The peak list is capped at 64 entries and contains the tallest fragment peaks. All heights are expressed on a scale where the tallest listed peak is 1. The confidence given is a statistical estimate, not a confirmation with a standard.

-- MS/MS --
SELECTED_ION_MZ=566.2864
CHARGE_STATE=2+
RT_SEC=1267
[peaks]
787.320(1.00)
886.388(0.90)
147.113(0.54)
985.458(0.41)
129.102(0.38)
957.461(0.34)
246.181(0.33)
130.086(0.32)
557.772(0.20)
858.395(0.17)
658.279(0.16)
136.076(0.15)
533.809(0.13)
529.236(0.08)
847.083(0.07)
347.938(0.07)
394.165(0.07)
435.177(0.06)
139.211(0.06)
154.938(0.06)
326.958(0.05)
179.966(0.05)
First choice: NREEEEVVK (confident)
Modifications: none; Monoisotopic mass: 1130.5568 Da; Mass error: +1.3 ppm; Explained intensity: 88%; Cleavages seen: 5 of 8; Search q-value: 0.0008; Source protein: Uncharacterized protein (EHI_068510, C4LU42); Residues: 393-401; Measured neutral mass: 1130.558 Da
Ion assignments:
147.113 y1
246.181 y2
529.236 b4
658.279 b5
787.320 b6
394.165 b6++
886.388 b7
985.458 b8
129.102 y1-H2O
130.086 y1-NH3
858.395 a7
957.461 a8
557.772 parent-NH3++

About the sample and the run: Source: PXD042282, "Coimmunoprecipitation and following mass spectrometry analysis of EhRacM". In terms of species, the sample is from Entamoeba histolytica HM-1:IMSS. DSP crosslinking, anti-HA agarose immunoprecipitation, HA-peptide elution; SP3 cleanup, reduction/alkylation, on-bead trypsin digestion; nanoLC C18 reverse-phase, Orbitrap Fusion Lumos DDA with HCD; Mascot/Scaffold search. Protease for the digest: trypsin. Data were collected on Orbitrap Fusion Lumos.